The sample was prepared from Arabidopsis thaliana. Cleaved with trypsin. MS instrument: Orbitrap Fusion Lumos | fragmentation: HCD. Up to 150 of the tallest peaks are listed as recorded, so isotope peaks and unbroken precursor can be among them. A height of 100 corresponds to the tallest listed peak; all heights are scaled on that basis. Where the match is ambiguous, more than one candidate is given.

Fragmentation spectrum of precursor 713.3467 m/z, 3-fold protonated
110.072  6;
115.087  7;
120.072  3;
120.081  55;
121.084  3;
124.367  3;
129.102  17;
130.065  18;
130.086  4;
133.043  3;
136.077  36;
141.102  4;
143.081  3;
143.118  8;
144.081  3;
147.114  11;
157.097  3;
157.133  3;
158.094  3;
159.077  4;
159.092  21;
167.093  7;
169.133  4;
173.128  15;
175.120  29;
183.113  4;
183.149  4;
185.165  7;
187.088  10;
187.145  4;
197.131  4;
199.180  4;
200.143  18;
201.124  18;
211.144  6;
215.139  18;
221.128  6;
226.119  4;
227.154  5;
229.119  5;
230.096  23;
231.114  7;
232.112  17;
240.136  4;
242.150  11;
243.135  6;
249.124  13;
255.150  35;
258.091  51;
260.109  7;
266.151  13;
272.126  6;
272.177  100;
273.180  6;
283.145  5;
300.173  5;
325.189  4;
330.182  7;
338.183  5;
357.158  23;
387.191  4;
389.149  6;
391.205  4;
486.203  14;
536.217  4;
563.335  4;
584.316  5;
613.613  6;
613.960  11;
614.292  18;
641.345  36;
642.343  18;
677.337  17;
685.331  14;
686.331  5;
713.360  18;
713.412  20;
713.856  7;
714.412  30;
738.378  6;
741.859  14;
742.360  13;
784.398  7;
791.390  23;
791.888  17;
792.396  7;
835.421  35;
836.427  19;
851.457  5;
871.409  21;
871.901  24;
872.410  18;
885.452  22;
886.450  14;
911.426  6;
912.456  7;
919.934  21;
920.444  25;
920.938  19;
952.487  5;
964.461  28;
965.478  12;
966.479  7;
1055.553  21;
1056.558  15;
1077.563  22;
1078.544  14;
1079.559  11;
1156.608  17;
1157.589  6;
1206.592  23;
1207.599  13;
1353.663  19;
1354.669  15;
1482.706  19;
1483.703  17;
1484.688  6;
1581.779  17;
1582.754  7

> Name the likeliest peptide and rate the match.
WIPC[Carbamidomethyl]VEFELEH[Carbamidomethyl]GFVYR
Certainty: 90%

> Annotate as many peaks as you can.
110.072 imm(H) | 120.081 imm(F) | 121.084 imm(F) 13C | 133.043 imm(C(cam)) | 136.077 imm(Y) | 158.094 y1-NH3+ | 159.092 imm(W) | 175.120 y1+ | 183.149 internal-IP-CO | 201.124 internal-VE-CO | 211.144 internal-IP | 215.139 internal-EL-CO | 229.119 internal-VE | 230.096 internal-PC[Carbamidomethyl]-CO | 232.112 internal-C[Carbamidomethyl]V-CO | 243.135 internal-EL | 258.091 internal-PC[Carbamidomethyl] | 260.109 internal-C[Carbamidomethyl]V | 272.177 a2+ | 273.180 a2+ 13C | 300.173 b2+ | 338.183 y2+ | 357.158 internal-PC[Carbamidomethyl]V | 389.149 internal-C[Carbamidomethyl]VE | 486.203 internal-PC[Carbamidomethyl]VE | 536.217 internal-C[Carbamidomethyl]VEF | 584.316 y4+ | 641.345 y5+ | 642.343 y5+ 13C | 677.337 y10++ | 741.859 y11++ | 742.360 y11++ 13C | 791.390 y12++ | 791.888 y12++ 13C | 792.396 y12++ 13C2 | 835.421 y6+ | 836.427 y6+ 13C | 871.409 y13++ | 911.426 y14-NH3++ | 919.934 y14++ | 964.461 y7+ | 1077.563 y8+ | 1206.592 y9+ | 1207.599 y9+ 13C | 1353.663 y10+ | 1354.669 y10+ 13C | 1482.706 y11+ | 1483.703 y11+ 13C | 1581.779 y12+

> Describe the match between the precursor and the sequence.
The deviation from the calculated m/z of 713.3437 is +4.3 ppm.